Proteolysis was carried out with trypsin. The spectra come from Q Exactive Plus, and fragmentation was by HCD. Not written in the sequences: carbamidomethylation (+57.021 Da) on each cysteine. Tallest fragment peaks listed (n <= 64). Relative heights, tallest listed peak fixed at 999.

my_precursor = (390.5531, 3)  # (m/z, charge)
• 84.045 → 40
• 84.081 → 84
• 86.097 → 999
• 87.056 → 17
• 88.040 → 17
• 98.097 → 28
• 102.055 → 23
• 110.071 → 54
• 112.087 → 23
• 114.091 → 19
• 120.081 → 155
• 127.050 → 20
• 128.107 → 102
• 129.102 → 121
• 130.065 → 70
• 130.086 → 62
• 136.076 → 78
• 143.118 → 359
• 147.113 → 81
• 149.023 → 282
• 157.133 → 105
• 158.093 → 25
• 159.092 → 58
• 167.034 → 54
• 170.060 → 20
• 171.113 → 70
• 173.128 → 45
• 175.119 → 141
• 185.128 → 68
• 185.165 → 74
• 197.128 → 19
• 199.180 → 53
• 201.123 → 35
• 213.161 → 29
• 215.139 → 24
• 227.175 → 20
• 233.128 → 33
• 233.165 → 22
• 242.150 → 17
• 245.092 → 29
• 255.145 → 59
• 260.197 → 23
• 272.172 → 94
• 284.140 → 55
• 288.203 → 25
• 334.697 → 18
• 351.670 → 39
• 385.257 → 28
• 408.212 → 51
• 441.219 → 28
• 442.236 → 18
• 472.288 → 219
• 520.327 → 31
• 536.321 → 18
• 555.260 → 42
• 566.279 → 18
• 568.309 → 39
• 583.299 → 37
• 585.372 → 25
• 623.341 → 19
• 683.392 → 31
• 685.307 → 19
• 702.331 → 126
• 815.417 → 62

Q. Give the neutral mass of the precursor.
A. 1168.637 Da, the result of (m/z minus 1.00728) times 3.

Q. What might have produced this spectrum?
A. {"GIALIFNHER": "99%"}

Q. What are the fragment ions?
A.
175.119  y1+
441.219  y3+
555.260  y4+
702.331  y5+
351.670  y5++
815.417  y6+
408.212  y6++
171.113  b2+
242.150  b3+
158.093  y1-NH3+
685.307  y5-NH3+
143.118  a2+
157.133  internal-IA-CO
185.128  internal-IA
199.180  internal-LI-CO
227.175  internal-LI
84.045  Imm-E-H2O
86.097  Imm-L/I
87.056  Imm-N
102.055  Imm-E
110.071  Imm-H
112.087  Imm-R-NH3
120.081  Imm-F
Likely interfering peptide: GNKPWISLPR/3 at m/z 389.89, with y2+ 272.172, y3+ 385.257, y4+ 472.288, b5+ 583.299, y5+ 585.372